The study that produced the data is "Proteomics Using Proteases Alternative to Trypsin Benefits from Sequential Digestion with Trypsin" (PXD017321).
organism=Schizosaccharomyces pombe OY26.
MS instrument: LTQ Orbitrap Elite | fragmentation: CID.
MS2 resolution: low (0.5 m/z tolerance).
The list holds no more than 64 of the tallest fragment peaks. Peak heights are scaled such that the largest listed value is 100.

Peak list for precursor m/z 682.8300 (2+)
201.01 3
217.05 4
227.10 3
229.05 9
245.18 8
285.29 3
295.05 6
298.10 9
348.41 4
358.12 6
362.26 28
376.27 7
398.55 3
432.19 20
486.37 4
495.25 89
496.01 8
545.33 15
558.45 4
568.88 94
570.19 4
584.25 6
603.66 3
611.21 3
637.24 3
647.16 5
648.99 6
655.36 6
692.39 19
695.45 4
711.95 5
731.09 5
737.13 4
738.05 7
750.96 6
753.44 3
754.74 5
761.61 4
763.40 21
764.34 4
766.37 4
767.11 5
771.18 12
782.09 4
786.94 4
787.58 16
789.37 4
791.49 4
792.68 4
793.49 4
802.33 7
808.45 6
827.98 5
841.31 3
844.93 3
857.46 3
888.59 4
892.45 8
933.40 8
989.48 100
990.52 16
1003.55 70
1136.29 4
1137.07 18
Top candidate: EVFPEAFIHFE, 99%
Error: +0.4 ppm; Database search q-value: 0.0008; Protein match: NAD-dependent malic enzyme (mae2, P40375); Observed mass: 1363.645 Da; Termini: one end was not made by the enzyme
Identified fragments: 229.05 b(2); 295.05 y(2); 358.12 b(3)-18; 376.27 b(3); 432.19 y(3); 495.25 y(8)^2; 545.33 y(4); 568.88 y(9)^2; 584.25 b(5)-18; 655.36 b(6)-18; 692.39 y(5); 763.40 y(6); 764.34 y(6) 13C; 802.33 b(7)-18; 892.45 y(7); 933.40 b(8); 989.48 y(8); 990.52 y(8) 13C